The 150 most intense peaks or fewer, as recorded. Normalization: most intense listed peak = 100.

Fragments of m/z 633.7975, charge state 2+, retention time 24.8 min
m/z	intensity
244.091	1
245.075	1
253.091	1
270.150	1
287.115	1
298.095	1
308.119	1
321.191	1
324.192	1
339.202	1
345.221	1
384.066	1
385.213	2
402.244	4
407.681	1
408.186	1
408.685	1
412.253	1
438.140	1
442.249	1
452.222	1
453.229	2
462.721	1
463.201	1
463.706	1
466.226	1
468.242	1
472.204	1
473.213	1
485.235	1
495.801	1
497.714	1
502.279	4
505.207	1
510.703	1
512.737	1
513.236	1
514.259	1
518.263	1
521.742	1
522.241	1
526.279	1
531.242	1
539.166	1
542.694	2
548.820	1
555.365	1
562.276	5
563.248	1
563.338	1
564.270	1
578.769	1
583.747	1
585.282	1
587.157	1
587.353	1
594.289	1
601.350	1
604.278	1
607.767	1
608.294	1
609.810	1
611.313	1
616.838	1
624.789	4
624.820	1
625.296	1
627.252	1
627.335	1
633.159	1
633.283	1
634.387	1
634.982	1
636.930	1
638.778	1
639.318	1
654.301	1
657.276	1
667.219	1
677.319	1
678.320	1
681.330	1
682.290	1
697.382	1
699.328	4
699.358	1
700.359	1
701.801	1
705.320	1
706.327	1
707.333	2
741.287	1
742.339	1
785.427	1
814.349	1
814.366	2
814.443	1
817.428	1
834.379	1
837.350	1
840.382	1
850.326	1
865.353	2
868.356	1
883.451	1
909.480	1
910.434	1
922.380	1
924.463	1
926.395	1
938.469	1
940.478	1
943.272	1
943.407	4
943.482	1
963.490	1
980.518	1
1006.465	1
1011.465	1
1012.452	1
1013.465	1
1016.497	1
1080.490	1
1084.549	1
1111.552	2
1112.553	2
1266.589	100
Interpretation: [Gln->pyro-Glu]-QLVEDHC[Carbamidomethyl]GGIR
Est. probability: 0.99
Formula: C52H83N17O18S
Calculated monoisotopic mass: 1265.5823 Da
Mass error: -1.4 ppm
Intensity explained: 68%
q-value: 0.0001
Protein match: NADH-quinone oxidoreductase subunit F (nuoF, A0A0H3C9B9)
Fragment annotation:
| m/z | ion |
|---|---|
| 345.221 | y3 |
| 402.244 | y4 |
| 562.276 | y5 |
| 699.328 | y6 |
| 814.366 | y7 |
| 407.681 | y7++ |
| 943.407 | y8 |
| 472.204 | y8++ |
| 521.742 | y9++ |
| 324.192 | b3 |
| 453.229 | b4 |
| 705.320 | b6 |
| 865.353 | b7 |
| 922.380 | b8 |
| 385.213 | y4-NH3 |
| 926.395 | y8-NH3 |
| 463.201 | y8-H2O++ |
| 512.737 | y9-H2O++ |
| 513.236 | y9-NH3++ |
| 837.350 | a7 |
| 624.789 | parent-H2O++ |
| 1266.589 | parent |
| 408.186 | y7++ iso1 |
| 408.685 | y7++ iso2 |
| 463.706 | y8-H2O++ iso1 |
| 522.241 | y9++ iso1 |
| 625.296 | parent-H2O++ iso1 |
| 706.327 | b6 iso1 |

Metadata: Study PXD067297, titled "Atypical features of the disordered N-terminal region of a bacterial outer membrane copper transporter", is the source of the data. The origin of the sample is Caulobacter vibrioides NA1000. Sample details: strain: NA1000; medium: PYE. The protein sample was treated with trypsin for digestion. Data acquired on timsTOF Pro.